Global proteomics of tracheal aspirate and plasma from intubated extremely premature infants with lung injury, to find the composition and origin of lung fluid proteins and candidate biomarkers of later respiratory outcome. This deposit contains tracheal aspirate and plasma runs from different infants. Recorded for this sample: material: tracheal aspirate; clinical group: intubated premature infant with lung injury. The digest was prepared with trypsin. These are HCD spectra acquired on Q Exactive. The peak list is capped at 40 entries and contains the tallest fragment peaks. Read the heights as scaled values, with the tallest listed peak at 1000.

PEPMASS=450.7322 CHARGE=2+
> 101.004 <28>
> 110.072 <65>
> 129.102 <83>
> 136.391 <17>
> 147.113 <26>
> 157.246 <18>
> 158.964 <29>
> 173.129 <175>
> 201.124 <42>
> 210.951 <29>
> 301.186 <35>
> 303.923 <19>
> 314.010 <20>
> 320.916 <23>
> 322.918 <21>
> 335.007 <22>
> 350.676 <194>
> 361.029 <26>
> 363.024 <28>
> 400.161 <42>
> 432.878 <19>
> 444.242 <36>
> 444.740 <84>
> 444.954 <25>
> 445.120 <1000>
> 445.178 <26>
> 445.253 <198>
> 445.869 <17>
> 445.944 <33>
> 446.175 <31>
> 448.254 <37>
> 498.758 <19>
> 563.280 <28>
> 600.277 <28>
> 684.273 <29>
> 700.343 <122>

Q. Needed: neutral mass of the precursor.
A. From (m/z − 1.00728) × 2 we get 899.450 Da.

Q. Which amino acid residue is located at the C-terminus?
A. K = lysine.

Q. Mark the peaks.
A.
m/z 147.113: y1+
m/z 301.186: y3+
m/z 448.254: y4+
m/z 563.280: y5+
m/z 700.343: y6+
m/z 350.676: y6++
m/z 201.124: b2+
m/z 600.277: b5+
m/z 129.102: y1-H2O+
m/z 173.129: a2+
m/z 400.161: internal HDF
m/z 110.072: imm(H)

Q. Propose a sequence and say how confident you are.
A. TVHDFPGK (99%)

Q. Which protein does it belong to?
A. Complement C3 (C3, P01024), residues 58 to 65.

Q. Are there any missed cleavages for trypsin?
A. Count: 0.